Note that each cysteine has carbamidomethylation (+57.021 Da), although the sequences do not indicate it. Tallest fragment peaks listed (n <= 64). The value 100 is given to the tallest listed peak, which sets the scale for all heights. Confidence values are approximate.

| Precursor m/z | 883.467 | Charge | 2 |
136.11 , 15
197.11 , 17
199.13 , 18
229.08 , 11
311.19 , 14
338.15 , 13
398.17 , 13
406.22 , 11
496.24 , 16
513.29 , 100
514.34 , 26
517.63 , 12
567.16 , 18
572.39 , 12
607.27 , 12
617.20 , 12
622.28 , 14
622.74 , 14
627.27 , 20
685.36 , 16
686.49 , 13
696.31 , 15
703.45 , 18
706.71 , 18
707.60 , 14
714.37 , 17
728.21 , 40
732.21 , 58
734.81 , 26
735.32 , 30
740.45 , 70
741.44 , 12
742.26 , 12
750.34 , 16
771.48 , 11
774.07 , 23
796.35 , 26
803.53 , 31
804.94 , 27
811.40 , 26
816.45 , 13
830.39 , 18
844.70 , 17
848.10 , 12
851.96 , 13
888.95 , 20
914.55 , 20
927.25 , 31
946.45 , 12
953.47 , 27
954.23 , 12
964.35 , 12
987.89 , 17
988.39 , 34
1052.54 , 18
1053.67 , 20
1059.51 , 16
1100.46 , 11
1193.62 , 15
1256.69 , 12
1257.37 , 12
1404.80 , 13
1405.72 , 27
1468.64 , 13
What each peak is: {"513.29": "y5", "740.45": "y7 +NI", "953.47": "y9 +NV", "1052.54": "y10 +V", "1256.69": "y12 +GM(+15.99)", "1468.64": "y14 +PD", "735.32": "y14^2", "197.11": "b2 +VP", "567.16": "b6", "714.37": "b7 +M(+15.99)", "927.25": "b9 +VN", "398.17": "y4-18", "496.24": "y5-17", "696.31": "b7-18", "514.34": "y5 iso1", "741.44": "y7 iso1"}
Assignment: VPTPDGM(+15.99)VNVNIPAGIR [0.99]
Chemical formula: C76H128N22O24S | Matched intensity: 33% | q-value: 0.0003 | From protein: Heat shock protein DnaJ-like (Tery_4397, Q10WI9) | Position in protein: 258-274 | Precursor neutral mass: 1764.919 Da | Order taken from the database: V1-P2, P4-D5, N11-I12, P13-R17

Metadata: The biological source of the sample is Trichodesmium erythraeum IMS101. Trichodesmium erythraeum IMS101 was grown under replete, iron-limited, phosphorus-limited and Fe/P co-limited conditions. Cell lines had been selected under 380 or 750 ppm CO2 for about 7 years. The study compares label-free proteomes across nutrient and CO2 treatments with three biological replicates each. Protease: trypsin. These spectra were measured on Orbitrap Fusion. Low-resolution MS/MS; allow 0.5 m/z on fragment masses.